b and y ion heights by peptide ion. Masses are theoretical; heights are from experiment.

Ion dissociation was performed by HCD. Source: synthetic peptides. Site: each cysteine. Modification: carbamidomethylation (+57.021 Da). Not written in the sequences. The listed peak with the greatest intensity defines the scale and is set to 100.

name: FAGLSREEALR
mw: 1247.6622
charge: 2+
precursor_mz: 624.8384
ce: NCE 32
ms2:
  175.1190: 100  # y1
  219.1128: 22  # b2
  276.1343: 22  # b3
  288.2030: 4  # y2
  359.2401: 25  # y3
  387.2169: 6  # y6^2+
  488.2827: 15  # y4
  515.7856: 6  # y9^2+
  551.3042: 9  # y10^2+
  617.3253: 19  # y5
  632.3515: 8  # b6
  761.3940: 7  # b7
  890.4366: 29  # b8
  961.4738: 28  # b9
  1074.5579: 53  # b10

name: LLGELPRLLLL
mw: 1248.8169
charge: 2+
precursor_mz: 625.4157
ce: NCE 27
ms2:
  132.1019: 14  # y1
  227.1754: 99  # b2
  245.1860: 35  # y2
  284.1969: 17  # b3
  358.2700: 1  # y3
  362.7576: 1  # y6^2+
  390.2423: 3  # b7^2+
  413.2395: 35  # b4
  419.2997: 1  # y7^2+
  446.7844: 17  # b8^2+
  471.3541: 1  # y4
  483.8210: 1  # y8^2+
  503.3264: 22  # b9^2+
  512.3317: 1  # y9^2+
  526.3235: 8  # b5
  559.8684: 8  # b10^2+
  568.8737: 5  # y10^2+
  623.3763: 1  # b6
  627.4552: 2  # y5
  724.5080: 54  # y6
  779.4774: 6  # b7
  837.5920: 18  # y7
  892.5615: 13  # b8
  966.6346: 6  # y8
  1005.6455: 23  # b9
  1023.6561: 100  # y9
  1118.7296: 6  # b10
  1136.7401: 6  # y10

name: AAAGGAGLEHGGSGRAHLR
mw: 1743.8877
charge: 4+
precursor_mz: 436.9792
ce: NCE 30
ms2:
  143.0815: 78  # b2
  175.1190: 27  # y1
  214.1186: 6  # b3
  349.8567: 27  # y10^3+
  392.8709: 14  # y11^3+
  427.2412: 8  # y8^2+
  430.5656: 13  # y12^3+
  449.5727: 58  # y13^3+
  455.7519: 65  # y9^2+
  473.2518: 40  # y14^3+
  492.2589: 40  # y15^3+
  511.2661: 78  # y16^3+
  524.2814: 92  # y10^2+
  534.9451: 13  # y17^3+
  588.8027: 91  # y11^2+
  645.3447: 35  # y12^2+
  673.8555: 100  # y13^2+
  709.3740: 16  # y14^2+
  737.8847: 22  # y15^2+
  766.3954: 31  # y16^2+

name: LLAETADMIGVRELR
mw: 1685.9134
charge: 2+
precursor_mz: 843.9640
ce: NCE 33
ms2:
  175.1190: 32  # y1
  227.1754: 29  # b2
  288.2030: 48  # y2
  298.2125: 10  # b3
  417.2456: 6  # y3
  421.7640: 2  # y7^2+
  427.2551: 3  # b4
  487.2842: 100  # y8^2+
  528.3028: 2  # b5
  544.7977: 2  # y9^2+
  580.3162: 4  # y10^2+
  630.8401: 27  # y11^2+
  695.3614: 5  # y12^2+
  714.3668: 9  # b7
  729.4366: 6  # y6
  730.8799: 15  # y13^2+
  787.4219: 12  # y14^2+
  845.4073: 2  # b8
  973.5612: 14  # y8
  1088.5881: 3  # y9
  1159.6252: 5  # y10
  1260.6729: 4  # y11
  1270.6824: 3  # b12
  1389.7155: 4  # y12
  1399.7250: 19  # b13
  1460.7526: 5  # y13
  1512.8091: 8  # b14

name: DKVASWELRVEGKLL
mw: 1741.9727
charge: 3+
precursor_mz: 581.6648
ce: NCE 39
ms2:
  132.1019: 45  # y1
  244.1292: 100  # b2
  245.1860: 61  # y2
  343.1976: 68  # b3
  373.2809: 6  # y3
  414.2347: 15  # b4
  430.3024: 6  # y4
  464.3029: 3  # y8^2+
  501.2667: 3  # b5
  543.2905: 4  # b9^2+
  621.8639: 19  # y10^2+
  665.3799: 8  # y11^2+
  700.8984: 7  # y12^2+
  750.4327: 5  # y13^2+
  814.5145: 15  # y7
  927.5986: 14  # y8
  1056.6411: 18  # y9
  1085.5739: 39  # b9
  1242.7205: 9  # y10
  1329.7526: 5  # y11

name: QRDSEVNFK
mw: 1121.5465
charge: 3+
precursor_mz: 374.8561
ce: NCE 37
ms2:
  147.1128: 100  # y1
  285.1670: 12  # b2
  294.1812: 74  # y2
  400.1939: 17  # b3
  408.2242: 33  # y3
  487.2259: 29  # b4
  507.2926: 17  # y4
  616.2686: 28  # b5

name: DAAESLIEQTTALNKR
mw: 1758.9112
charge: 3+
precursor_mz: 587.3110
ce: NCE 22
ms2:
  175.1190: 1  # y1
  187.0713: 33  # b2
  258.1085: 16  # b3
  351.7165: 1  # y6^2+
  387.1510: 8  # b4
  402.2403: 1  # y7^2+
  417.2568: 1  # y3
  466.2696: 1  # y8^2+
  474.1831: 2  # b5
  530.3409: 1  # y4
  530.7909: 7  # y9^2+
  587.3329: 100  # y10^2+
  601.3780: 1  # y5
  643.8750: 14  # y11^2+
  687.3910: 53  # y12^2+
  700.3512: 1  # b7
  751.9123: 45  # y13^2+
  787.4308: 64  # y14^2+
  803.4734: 1  # y7
  822.9494: 1  # y15^2+
  931.5320: 1  # y8
  1060.5746: 1  # y9

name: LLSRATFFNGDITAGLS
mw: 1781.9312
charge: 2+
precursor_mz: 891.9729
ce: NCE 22
ms2:
  219.1339: 24  # y2
  227.1754: 7  # b2
  276.1554: 11  # y3
  347.1925: 21  # y4
  448.2402: 29  # y5
  470.3085: 8  # b4
  611.8144: 41  # b11^2+
  642.3933: 21  # b6
  668.3564: 18  # b12^2+
  718.8802: 48  # b13^2+
  754.3988: 22  # b14^2+
  782.9095: 100  # b15^2+
  789.4617: 25  # b7
  839.4516: 16  # b16^2+
  847.4156: 6  # y9
  936.5302: 21  # b8
  994.4840: 9  # y10
  1050.5731: 16  # b9
  1107.5946: 8  # b10
  1141.5524: 5  # y11
  1222.6215: 54  # b11
  1335.7056: 71  # b12
  1436.7533: 33  # b13
  1507.7904: 17  # b14
  1564.8118: 34  # b15

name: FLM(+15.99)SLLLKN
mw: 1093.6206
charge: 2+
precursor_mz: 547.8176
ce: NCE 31
ms2:
  133.0608: 23  # y1
  261.1557: 100  # y2
  261.1598: 100  # b2
  374.2398: 31  # y3
  408.1952: 26  # b3
  417.7413: 7  # y7^2+
  474.2834: 12  # y8^2+
  487.3239: 23  # y4
  495.2272: 9  # b4
  600.4079: 12  # y5
  608.3112: 12  # b5
  687.4399: 50  # y6
  721.3953: 15  # b6
  834.4753: 85  # y7
  834.4794: 85  # b7
  947.5594: 14  # y8